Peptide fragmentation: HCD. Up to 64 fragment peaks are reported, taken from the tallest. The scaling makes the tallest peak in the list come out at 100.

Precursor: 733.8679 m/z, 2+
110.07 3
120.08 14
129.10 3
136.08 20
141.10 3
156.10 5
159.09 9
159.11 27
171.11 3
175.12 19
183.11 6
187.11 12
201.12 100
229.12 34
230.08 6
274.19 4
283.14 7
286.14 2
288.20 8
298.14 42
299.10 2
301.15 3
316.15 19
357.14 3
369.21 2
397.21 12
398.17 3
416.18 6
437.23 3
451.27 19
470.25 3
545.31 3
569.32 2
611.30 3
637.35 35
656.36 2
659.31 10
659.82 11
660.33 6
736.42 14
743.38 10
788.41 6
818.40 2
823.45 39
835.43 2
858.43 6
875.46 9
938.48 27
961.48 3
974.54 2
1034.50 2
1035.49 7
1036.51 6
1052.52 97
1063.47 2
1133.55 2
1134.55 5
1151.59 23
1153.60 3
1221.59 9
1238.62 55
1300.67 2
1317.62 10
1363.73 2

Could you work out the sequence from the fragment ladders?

At charge 2+, a precursor m/z of 733.8679 gives a neutral mass of 1465.721 Da.

Here is the y series, read from the C-terminus and starting from water plus a proton (19.018):
y1 175.12: +156.10 = R
y2 288.20: +113.08 = L/I
y3 451.27: +163.07 = Y
y4 637.35: +186.08 = W
y5 736.42: +99.07 = V
y6 823.45: +87.03 = S
y7 938.48: +115.03 = D
y8 1052.52: +114.04 = N
y9 1151.59: +99.07 = V
y10 1238.62: +87.03 = S
Gap between the last y ion and the whole peptide (MH+): 228.11 = a gap that could be D + L/I, or E + V, or M + P

b-ion ladder, read starting at the N-terminus, from a single proton (1.007):
b2 229.12: +228.11 = a gap that could be D + L/I, or E + V, or M + P
b3 316.15: +87.03 = S

The steps fix [gap 228.11]SVNDSVWYLR, where a mass stands for residues that they leave open. Any L could be I.

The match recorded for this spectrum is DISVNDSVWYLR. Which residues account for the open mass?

DI weighs 228.111, for the gap of 228.11.
Calculated mass 1465.720 Da; observed 1465.721 Da.

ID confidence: 0.99
Ions assigned: a2 (201.12) | y8 (1052.52) | y10 (1238.62) | b3-H2O (298.14) | y6 (823.45) | y4 (637.35) | b2 (229.12) | y7 (938.48) | int. SV-CO (159.11) | y9 (1151.59) | imm. Y (136.08) | b3 (316.15) | y3 (451.27) | y1 (175.12) | y5 (736.42) | b4-H2O (397.21) | int. SV (187.11) | imm. W (159.09) | y10-NH3 (1221.59) | y2 (288.20) | y8-NH3 (1035.49) | int. ND (230.08) | int. SVND (416.18) | y9-NH3 (1134.55) | int. SVN (301.15) | y10-NH3 2+ (611.30) | y8-H2O (1034.50)